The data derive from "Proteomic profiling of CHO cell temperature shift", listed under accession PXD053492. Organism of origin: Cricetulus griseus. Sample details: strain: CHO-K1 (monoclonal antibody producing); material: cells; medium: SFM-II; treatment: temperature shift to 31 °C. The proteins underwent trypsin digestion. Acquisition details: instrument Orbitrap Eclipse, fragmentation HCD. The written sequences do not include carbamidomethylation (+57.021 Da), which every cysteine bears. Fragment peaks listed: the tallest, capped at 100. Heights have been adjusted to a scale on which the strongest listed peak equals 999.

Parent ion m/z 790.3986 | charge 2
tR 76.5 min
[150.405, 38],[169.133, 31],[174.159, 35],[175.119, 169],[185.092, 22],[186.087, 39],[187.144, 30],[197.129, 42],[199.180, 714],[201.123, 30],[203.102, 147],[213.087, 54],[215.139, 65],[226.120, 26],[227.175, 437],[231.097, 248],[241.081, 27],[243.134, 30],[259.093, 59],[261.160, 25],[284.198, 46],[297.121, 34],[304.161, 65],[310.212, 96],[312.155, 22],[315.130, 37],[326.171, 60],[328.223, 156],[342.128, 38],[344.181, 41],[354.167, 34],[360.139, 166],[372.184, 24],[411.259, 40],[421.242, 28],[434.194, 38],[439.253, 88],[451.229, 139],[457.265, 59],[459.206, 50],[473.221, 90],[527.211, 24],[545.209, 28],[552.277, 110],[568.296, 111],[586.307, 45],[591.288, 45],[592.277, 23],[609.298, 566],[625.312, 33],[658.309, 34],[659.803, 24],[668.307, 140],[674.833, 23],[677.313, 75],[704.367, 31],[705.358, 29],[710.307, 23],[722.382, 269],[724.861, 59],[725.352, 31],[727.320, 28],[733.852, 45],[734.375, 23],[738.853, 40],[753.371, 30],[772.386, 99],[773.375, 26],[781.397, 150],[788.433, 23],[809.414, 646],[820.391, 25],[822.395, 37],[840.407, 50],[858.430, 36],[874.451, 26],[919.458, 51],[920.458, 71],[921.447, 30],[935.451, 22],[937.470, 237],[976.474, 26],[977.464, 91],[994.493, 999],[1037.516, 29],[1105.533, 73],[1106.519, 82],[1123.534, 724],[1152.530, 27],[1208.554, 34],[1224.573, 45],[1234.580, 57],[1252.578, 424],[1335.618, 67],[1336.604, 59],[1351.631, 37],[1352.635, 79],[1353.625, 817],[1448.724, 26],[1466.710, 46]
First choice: LLTEEGQSLGTFER, 99%
Modifications: none
Monoisotopic mass: 1578.7890 Da
Bond coverage: 13 of 13
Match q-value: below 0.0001
Neutral mass: 1578.783 Da
Peak annotations: 175.119 [y1], 304.161 [y2], 451.229 [y3], 552.277 [y4], 609.298 [y5], 722.382 [y6], 809.414 [y7], 937.470 [y8], 994.493 [y9], 1123.534 [y10], 1252.578 [y11], 1353.625 [y12], 677.313 [y12(2+)], 1466.710 [y13], 733.852 [y13(2+)], 227.175 [b2], 328.223 [b3], 457.265 [b4], 586.307 [b5], 591.288 [y5-H2O], 592.277 [y5-NH3], 704.367 [y6-H2O], 705.358 [y6-NH3], 919.458 [y8-H2O], 976.474 [y9-H2O], 977.464 [y9-NH3], 1105.533 [y10-H2O], 1106.519 [y10-NH3], 1335.618 [y12-H2O], 1336.604 [y12-NH3], 668.307 [y12-H2O(2+)], 725.352 [y13-NH3(2+)], 310.212 [b3-H2O], 439.253 [b4-H2O], 568.296 [b5-H2O], 625.312 [b6-H2O], 753.371 [b7-H2O], 840.407 [b8-H2O], 199.180 [a2], 781.397 [parent-H2O(2+)], 186.087 [internal-GQ], 187.144 [internal-LT-CO], 197.129 [internal-LT-H2O], 201.123 [internal-SL], 203.102 [internal-TE-CO], 213.087 [internal-TE-H2O], 215.139 [internal-LT], 231.097 [internal-TE], 241.081 [internal-EE-H2O], 259.093 [internal-EE], 297.121 [internal-EGQ-H2O], 315.130 [internal-EGQ], 326.171 [internal-LTE-H2O], 342.128 [internal-TEE-H2O], 344.181 [internal-LTE], 360.139 [internal-TEE], 473.221 [internal-LTEE]